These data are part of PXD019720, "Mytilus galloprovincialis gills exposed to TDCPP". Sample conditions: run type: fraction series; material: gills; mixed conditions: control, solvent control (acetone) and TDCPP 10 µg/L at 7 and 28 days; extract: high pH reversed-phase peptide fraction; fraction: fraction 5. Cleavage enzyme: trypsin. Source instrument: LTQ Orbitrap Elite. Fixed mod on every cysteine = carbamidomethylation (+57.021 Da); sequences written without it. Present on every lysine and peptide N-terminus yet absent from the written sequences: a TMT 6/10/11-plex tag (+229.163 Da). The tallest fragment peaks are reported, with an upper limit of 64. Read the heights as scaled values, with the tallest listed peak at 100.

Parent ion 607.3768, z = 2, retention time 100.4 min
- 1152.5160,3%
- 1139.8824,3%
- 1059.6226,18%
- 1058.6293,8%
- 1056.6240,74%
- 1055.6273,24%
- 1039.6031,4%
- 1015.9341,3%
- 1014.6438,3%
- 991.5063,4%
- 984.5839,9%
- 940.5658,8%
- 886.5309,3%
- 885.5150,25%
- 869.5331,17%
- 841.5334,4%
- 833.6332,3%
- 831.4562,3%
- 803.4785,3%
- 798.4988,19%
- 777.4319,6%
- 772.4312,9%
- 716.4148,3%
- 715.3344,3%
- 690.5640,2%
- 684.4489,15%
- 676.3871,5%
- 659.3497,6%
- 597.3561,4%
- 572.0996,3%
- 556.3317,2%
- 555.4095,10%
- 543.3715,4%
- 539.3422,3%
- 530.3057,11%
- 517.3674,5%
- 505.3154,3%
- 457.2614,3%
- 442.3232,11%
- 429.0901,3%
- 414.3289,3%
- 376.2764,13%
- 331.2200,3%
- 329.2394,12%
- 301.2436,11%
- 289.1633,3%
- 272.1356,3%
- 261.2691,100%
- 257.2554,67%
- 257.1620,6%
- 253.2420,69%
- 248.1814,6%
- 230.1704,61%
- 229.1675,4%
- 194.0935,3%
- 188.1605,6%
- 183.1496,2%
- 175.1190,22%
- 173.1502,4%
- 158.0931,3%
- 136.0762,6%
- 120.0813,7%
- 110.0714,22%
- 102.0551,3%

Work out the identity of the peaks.
175.1190: y1
530.3057: y5
659.3497: y6
772.4312: y7
885.5150: y8
329.2394: b1
442.3232: b2
555.4095: b3
684.4489: b4
798.4988: b5
869.5331: b6
940.5658: b7
158.0931: y1-NH3
257.1620: y2-NH3
301.2436: a1
414.3289: a2
841.5334: a6
102.0551: E immonium
230.1704: cleaved tag

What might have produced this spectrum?
VILENAAVR
Certainty: 0.99
Next best: n/a

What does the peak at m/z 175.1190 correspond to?
The signal at m/z 175.1190 corresponds to y1, namely the last residue (R), charge 1+.